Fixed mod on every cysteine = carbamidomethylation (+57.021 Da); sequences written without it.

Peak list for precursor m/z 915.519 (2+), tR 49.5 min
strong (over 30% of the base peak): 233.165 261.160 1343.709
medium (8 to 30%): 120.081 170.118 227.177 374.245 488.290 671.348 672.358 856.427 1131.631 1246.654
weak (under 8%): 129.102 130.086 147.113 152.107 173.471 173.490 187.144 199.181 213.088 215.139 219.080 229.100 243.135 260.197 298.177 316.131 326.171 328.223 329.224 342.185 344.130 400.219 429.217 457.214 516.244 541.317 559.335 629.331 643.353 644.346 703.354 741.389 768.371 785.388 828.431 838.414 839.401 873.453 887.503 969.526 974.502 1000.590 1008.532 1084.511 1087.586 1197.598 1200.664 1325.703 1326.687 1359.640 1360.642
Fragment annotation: imm. F at 120.081, y1-H2O at 129.102, y1-NH3 at 130.086, y1 at 147.113, internal-LI-CO at 199.181, internal-PD at 213.088, internal-LI at 227.177, internal-PM at 229.100, a2 at 233.165, y2 at 260.197, b2 at 261.160, internal-LPD at 326.171, internal-LK[hydroxyisobutyryl] at 328.223, internal-PML at 342.185, internal-PDM at 344.130, b3 at 374.245, internal-K[hydroxyisobutyryl]NA at 400.219, internal-LPDM at 457.214, y4 at 488.290, internal-PDMLK[hydroxyisobutyryl] at 671.348, y11 2+ at 672.358, internal-PDMLK[hydroxyisobutyryl]N at 785.388, y7 at 887.503, y8 at 1000.590, y9 at 1131.631, y10 at 1246.654, y11-NH3 at 1326.687, y11 at 1343.709
Leading candidate: FLILPDMLK[hydroxyisobutyryl]NAPMLK, probability 0.90
Modified residues: hydroxyisobutyrylation on K9 | Molecular formula: C86H144N18O21S2 | Share of listed intensity explained: 72% | Organism: Mus musculus | Order taken from the database: F1-L2, K9-A11, P12-M13

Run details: organism=Mus musculus. Protein cleavage by trypsin. Spectra were recorded on Q Exactive Plus using HCD fragmentation.